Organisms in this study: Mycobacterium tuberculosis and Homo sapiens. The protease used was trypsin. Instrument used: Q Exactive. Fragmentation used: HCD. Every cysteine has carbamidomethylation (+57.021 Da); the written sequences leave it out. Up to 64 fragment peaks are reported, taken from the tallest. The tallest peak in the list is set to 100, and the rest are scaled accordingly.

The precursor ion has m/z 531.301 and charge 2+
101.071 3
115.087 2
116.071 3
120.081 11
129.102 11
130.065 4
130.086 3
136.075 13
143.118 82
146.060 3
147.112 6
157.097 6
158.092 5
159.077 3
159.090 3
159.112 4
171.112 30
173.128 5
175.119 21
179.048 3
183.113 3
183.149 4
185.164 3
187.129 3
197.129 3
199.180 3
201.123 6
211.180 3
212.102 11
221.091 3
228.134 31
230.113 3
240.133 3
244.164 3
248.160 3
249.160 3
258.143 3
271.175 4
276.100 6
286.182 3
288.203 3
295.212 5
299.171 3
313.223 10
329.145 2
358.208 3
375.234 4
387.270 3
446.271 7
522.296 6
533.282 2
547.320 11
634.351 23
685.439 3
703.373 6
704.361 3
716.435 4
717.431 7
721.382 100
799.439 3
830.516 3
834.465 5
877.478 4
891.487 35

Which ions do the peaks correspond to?
721.38 (y7), 143.12 (a2), 891.49 (y9), 228.13 (b3), 171.11 (b2), 634.35 (y6), 175.12 (y1), 547.32 (y5), 446.27 (y4), 703.37 (y7-H2O), 522.30 (parent-H2O++), 201.12 (IS internal), 158.09 (y1-NH3), 834.47 (y8), 173.13 (IS-CO internal), 375.23 (y3), 271.18 (y2-NH3), 159.08 (AS internal), 358.21 (y3-NH3), 704.36 (y7-NH3), 240.13 (GIS-H2O internal), 258.14 (GIS internal), 183.11 (IS-H2O internal), 288.20 (y2)

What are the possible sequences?
1. GLGISSTASLR | 99%

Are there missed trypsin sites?
Count: 0.

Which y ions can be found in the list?
y1, y2, y3, y4, y5, y6, y7, y8 and y9.